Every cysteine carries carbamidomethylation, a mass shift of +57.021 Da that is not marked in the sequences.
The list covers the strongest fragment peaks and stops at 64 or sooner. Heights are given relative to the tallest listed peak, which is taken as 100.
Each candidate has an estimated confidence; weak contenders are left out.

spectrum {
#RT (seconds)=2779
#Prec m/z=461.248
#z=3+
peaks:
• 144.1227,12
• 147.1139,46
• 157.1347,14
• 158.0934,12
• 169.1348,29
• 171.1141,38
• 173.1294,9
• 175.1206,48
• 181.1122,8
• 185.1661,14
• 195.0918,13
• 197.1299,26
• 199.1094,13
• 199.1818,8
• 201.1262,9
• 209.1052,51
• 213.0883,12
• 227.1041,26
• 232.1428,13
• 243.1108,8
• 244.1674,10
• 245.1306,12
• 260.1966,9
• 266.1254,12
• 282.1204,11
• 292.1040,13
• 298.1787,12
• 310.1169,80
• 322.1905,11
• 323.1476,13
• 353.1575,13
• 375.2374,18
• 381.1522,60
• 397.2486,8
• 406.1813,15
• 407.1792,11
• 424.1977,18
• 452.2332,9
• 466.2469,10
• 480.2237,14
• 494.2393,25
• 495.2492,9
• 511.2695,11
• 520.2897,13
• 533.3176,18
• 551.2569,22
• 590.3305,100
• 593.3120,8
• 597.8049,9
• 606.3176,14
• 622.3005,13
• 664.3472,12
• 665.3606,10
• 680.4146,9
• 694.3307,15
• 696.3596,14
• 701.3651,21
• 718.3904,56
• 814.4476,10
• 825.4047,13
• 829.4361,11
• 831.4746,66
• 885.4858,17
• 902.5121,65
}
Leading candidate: AVDGHALQGASSIR
Assignment confidence: high, 99%
Chemical formula: C57H96N20O20
Intensity explained: 58%
Cleavages seen: 8 of 13
From protein: Protein THEM6 (A0A8R1WKQ2)
Protein positions: 90-103
Protein's organism: Bombyx mori
Measured neutral mass: 1380.722 Da
Ion assignments:
158.0934 y1-NH3
171.1141 b2
173.1294 int(SI-CO)
175.1206 y1
201.1262 int(SI)
209.1052 int(HA)
266.1254 int(GHA)
310.1169 int(DGH)
322.1905 int(HAL)
375.2374 y3
381.1522 int(DGHA)
480.2237 b5
495.2492 b11-H2O++
520.2897 y10++
551.2569 b6
590.3305 y6
597.8049 y12-NH3++
606.3176 y12++
664.3472 b7
701.3651 y7-NH3
718.3904 y7
814.4476 y8-NH3
831.4746 y8
885.4858 y9-NH3
902.5121 y9

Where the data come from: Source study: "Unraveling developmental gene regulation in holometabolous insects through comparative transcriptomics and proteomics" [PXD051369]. The sample under study is from Bombyx mori. Experimental condition: material: whole animal; time: egg, freshly laid (white); stage: egg. Protease used: trypsin. Peptides were fragmented with HCD and the spectra were recorded on Orbitrap Exploris 480.